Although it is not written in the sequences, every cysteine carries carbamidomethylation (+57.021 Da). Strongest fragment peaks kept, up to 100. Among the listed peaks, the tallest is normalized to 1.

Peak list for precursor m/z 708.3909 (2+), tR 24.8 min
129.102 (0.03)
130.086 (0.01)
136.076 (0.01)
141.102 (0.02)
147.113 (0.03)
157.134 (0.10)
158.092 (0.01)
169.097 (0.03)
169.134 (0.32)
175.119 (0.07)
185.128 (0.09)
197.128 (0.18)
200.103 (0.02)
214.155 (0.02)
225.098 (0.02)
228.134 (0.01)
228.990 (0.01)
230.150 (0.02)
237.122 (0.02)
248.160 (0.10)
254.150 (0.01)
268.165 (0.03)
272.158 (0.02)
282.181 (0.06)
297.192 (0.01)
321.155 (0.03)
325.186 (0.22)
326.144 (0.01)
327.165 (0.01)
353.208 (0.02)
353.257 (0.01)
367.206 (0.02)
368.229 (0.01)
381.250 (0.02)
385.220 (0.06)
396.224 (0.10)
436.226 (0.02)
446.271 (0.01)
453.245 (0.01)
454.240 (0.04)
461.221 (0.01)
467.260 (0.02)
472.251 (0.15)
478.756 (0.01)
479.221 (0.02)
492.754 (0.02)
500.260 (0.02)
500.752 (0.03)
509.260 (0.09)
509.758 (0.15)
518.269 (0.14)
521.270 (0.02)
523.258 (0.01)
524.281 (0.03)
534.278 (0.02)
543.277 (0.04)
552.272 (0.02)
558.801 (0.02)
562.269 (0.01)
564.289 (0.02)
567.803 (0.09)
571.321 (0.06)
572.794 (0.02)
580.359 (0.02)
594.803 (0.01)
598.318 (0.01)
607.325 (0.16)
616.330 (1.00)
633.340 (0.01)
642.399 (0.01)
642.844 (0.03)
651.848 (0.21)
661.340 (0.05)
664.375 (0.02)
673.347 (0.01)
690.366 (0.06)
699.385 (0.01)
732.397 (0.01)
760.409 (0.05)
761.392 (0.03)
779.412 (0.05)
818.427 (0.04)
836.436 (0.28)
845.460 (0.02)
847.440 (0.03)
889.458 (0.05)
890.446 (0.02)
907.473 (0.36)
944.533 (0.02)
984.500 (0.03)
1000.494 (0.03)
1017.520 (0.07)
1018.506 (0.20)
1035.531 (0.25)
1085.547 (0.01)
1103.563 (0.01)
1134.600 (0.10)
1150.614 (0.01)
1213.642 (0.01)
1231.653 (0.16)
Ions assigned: 616.330 is y12²⁺, 907.473 is y9, 169.134 is internal PV-CO, 836.436 is y8, 1035.531 is y10, 325.186 is internal PVQ, 651.848 is y13²⁺, 1018.506 is y10-NH3, 197.128 is internal PV, 1231.653 is y12, 607.325 is y12-H2O²⁺, 509.758 is y10-NH3²⁺, 472.251 is y4, 518.269 is y10²⁺, 1134.600 is y11, 157.134 is a2, 396.224 is internal APVQ, 248.160 is y2, 509.260 is y10-H2O²⁺, 185.128 is b2, 567.803 is y11²⁺, 1017.520 is y10-H2O, 690.366 is y6-H2O, 282.181 is b3, 571.321 is y5, 385.220 is y3, 779.412 is y7, 889.458 is y9-H2O, 454.240 is y9²⁺, 818.427 is y8-H2O, 169.097 is internal AP, 147.113 is y1, 129.102 is y1-H2O, 642.844 is y13-H2O²⁺, 524.281 is internal PVQAGA, 268.165 is internal APV, 845.460 is b9, 225.098 is internal SH, 381.250 is b4, 890.446 is y9-NH3, 200.103 is internal QA, 944.533 is b10, 367.206 is y3-H2O, 141.102 is internal AP-CO, 558.801 is y11-H2O²⁺, 230.150 is y2-H2O, 228.134 is internal VQ, 1213.642 is y12-H2O, 353.257 is a4, 326.144 is internal SHT, 699.385 is prec-H2O²⁺, 1150.614 is b12-H2O, 453.245 is internal PVQAG, 130.086 is y1-NH3
Candidates, best first:
1. IAPVQAGAHVSHTK 99%
Intensity explained: 85%; Backbone bonds with an ion: 12 of 13; Precursor neutral mass: 1414.767 Da; Specificity: one end was not made by the enzyme

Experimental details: The sample was digested using trypsin. Measured on Orbitrap Exploris 480 (HCD).